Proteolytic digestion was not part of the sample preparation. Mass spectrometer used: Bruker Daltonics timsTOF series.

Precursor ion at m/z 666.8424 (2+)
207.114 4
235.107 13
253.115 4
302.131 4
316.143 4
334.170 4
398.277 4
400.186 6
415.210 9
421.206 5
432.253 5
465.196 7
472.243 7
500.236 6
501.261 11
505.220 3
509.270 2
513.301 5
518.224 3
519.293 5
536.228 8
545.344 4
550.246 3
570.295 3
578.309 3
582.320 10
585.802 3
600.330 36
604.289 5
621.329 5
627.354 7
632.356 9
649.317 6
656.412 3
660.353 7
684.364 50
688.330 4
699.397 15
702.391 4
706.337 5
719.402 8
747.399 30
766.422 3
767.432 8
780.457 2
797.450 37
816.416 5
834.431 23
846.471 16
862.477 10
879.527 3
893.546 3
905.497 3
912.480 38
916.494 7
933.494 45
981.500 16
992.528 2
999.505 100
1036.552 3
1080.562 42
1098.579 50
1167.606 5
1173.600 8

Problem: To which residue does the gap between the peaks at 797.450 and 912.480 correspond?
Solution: The peaks are 115.030 apart, matching aspartate (D) with residue mass 115.027.

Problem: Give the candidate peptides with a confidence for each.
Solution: AYVSDLGKVFSF
Confidence: 0.99
Not ruled out: none found

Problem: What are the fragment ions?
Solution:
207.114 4 a2
235.107 13 b2
253.115 4 y2
302.131 4 internal VSD
316.143 4 internal SDL
334.170 4 b3
398.277 4 internal LGKV
400.186 6 y3
415.210 9 internal VSDL
421.206 5 b4
432.253 5 internal GKVF
465.196 7 internal YVSD
472.243 7 ?
500.236 6 ?
501.261 11 ?
505.220 3 ?
509.270 2 ?
513.301 5 ?
518.224 3 b5-H2O
519.293 5 ?
536.228 8 b5
545.344 4 ?
550.246 3 ?
570.295 3 ?
578.309 3 ?
582.320 10 ?
585.802 3 ?
600.330 36 ?
604.289 5 ?
621.329 5 a6
627.354 7 y5
632.356 9 ?
649.317 6 b6
656.412 3 ?
660.353 7 ?
684.364 50 y6
688.330 4 b7-H2O
699.397 15 ?
702.391 4 ?
706.337 5 b7
719.402 8 ?
747.399 30 ?
766.422 3 ?
767.432 8 ?
780.457 2 ?
797.450 37 y7
816.416 5 b8-H2O
834.431 23 b8
846.471 16 ?
862.477 10 ?
879.527 3 ?
893.546 3 ?
905.497 3 a9
912.480 38 y8
916.494 7 b9-NH3
933.494 45 b9
981.500 16 y9-H2O
992.528 2 ?
999.505 100 y9
1036.552 3 ?
1080.562 42 b10
1098.579 50 y10
1167.606 5 b11
1173.600 8 ?